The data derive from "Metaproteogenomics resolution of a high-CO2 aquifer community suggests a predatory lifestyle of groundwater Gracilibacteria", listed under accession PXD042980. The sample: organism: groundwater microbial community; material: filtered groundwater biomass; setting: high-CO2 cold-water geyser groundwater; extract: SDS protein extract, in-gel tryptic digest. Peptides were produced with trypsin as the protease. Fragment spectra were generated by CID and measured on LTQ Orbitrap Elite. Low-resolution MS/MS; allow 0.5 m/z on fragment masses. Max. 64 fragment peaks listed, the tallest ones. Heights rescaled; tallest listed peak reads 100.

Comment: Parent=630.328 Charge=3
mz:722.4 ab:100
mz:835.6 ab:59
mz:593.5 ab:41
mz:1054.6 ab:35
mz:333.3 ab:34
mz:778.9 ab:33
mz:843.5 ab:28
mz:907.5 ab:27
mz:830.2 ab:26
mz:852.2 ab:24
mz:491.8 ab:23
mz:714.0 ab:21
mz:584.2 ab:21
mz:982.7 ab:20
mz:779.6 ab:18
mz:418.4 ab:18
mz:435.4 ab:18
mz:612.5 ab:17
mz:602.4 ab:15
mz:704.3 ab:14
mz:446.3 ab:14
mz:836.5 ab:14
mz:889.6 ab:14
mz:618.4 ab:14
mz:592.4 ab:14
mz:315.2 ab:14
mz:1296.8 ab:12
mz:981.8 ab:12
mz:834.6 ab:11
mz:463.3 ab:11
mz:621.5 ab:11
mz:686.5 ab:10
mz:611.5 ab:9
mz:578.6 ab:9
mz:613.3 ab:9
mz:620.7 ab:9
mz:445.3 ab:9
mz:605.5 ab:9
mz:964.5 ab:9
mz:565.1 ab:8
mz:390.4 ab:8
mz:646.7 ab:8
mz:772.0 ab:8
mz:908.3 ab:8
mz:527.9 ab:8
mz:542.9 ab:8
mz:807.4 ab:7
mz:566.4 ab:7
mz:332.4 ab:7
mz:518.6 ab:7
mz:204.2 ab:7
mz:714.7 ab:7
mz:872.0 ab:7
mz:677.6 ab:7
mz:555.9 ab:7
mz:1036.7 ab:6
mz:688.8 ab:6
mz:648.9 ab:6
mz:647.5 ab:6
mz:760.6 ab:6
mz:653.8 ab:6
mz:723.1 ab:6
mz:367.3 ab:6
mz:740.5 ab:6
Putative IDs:
1. VSYISTAGGAFLEFLEGK	confident
Modifications: none | Share of listed intensity explained: 58% | Bonds covered: 10 of 17 | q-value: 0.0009 | Precursor neutral mass: 1887.962 Da | Stretches of unproven order: V1-S2, Y3-I4, S5-G8, G9-A10, L12-E13
Fragment matches: 722.4 -> y6 or b7, 835.6 -> y7, 593.5 -> y5, 1054.6 -> b11, 333.3 -> y3, 778.9 -> b15^2, 907.5 -> b10, 852.2 -> y16^2, 491.8 -> y8^2, 714.0 -> y14^2, 584.2 -> y11^2 or b12^2, 418.4 -> y7^2, 704.3 -> b7-H2O or y6-H2O, 446.3 -> y4, 315.2 -> y3-H2O, 1296.8 -> b13, 834.6 -> b16-H2O^2, 463.3 -> b4, 445.3 -> b4-H2O or b10-H2O^2, 964.5 -> y8-H2O, 390.4 -> b8^2, 908.3 -> b10+i, 204.2 -> y2, 872.0 -> b17^2, 555.9 -> y10^2, 648.9 -> b13^2